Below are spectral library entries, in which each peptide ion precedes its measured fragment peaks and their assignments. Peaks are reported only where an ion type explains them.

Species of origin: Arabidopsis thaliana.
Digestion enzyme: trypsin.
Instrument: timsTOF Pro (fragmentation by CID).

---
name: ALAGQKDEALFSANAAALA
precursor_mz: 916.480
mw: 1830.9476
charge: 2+
mzs: [441.250, 687.859, 688.376, 735.376, 771.391, 884.458, 1231.649, 1232.650, 1302.684, 1416.729, 1487.766, 1558.804]
intensities: [0.163, 0.071, 0.056, 0.101, 0.148, 0.108, 0.065, 0.074, 0.095, 0.511, 1.000, 0.534]
annotation: ["b5", "y14-NH3^2+", "y8", "b15-H2O^2+", "b16-NH3^2+", "b9", "b12", "b12 13C", "b13", "b14", "b15", "b16"]
Match confidence: 99%